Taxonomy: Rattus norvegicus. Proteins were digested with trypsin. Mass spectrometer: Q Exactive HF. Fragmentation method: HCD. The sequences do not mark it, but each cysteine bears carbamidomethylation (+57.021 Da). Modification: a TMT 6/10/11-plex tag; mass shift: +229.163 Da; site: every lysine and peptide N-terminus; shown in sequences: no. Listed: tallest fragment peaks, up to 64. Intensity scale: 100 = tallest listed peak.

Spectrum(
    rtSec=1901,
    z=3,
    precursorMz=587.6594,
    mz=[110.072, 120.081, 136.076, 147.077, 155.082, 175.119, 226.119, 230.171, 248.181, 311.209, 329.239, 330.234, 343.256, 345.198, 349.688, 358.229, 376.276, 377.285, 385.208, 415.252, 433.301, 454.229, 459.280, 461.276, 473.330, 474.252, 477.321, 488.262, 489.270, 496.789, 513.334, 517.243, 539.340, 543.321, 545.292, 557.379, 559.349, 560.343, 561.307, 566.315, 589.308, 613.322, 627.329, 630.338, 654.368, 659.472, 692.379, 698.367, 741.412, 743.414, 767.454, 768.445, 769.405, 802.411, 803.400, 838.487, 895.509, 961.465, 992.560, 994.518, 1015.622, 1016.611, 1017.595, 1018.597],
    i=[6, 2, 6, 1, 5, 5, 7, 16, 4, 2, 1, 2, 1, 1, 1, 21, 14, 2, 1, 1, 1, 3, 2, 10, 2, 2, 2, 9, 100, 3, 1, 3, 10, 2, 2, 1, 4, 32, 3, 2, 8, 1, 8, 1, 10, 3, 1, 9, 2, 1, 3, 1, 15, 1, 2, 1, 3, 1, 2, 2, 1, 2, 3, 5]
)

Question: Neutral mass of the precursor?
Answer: By the relation M = (m/z − 1.00728) × 3, M is 1759.956 Da.

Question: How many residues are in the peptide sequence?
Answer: It has 13 residues.

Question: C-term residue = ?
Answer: Lysine [K].

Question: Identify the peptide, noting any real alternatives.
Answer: QGPDAAPGALDYK
Reliability: 99%

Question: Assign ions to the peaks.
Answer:
- 358.229: b1+
- 230.171: tag ion
- 769.405: b6+
- 376.276: y1+
- 539.340: y2+
- 654.368: y3+
- 698.367: b5+
- 627.329: b4+
- 226.119: internal APG
- 136.076: imm. Y
- 454.229: internal PGALD
- 895.509: y6+
- 767.454: y4+
- 496.789: y7++
- 330.234: a1+
- 741.412: a6+
- 992.560: y7+
- 994.518: b9+
- 838.487: y5+
- 415.252: b2+

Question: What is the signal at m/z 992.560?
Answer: m/z 992.560, ion y7+, the last 7 residues (PGALDYK), charge 1+.

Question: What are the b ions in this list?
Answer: b1, b2, b4, b5, b6 and b9.